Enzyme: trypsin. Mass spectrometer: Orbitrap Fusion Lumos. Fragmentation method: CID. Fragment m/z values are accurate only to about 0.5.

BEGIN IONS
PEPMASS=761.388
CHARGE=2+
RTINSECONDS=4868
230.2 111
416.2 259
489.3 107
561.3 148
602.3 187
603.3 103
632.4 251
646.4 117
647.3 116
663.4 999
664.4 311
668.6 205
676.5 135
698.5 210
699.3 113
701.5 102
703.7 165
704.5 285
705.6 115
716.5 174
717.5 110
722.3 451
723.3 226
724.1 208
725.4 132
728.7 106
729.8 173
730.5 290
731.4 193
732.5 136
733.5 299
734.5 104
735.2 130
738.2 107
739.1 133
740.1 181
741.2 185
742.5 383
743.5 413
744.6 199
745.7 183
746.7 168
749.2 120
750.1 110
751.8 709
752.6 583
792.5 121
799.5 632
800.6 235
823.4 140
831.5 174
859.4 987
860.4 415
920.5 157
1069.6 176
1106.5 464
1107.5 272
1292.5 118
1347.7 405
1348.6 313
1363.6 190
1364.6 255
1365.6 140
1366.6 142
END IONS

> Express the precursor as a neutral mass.
The value is 1520.761 Da, the product of (m/z − 1.00728) and 2.

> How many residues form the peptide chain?
9 residues.

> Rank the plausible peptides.
(tmt)-WWQEPLYDR
Estimated confidence: 99%
Competing matches: n/a

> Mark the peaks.
663.4 → y5
792.5 → y6
920.5 → y7
1106.5 → y8
416.2 → b1
602.3 → b2
730.5 → b3
859.4 → b4
1069.6 → b6
1347.7 → b8
831.5 → a4
664.4 → y5 M+1
860.4 → b4 M+1
1107.5 → y8 M+1
1348.6 → b8 M+1

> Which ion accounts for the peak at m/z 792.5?
m/z 792.5 is identified as y6, representing the last 6 residues (EPLYDR), charge 1+.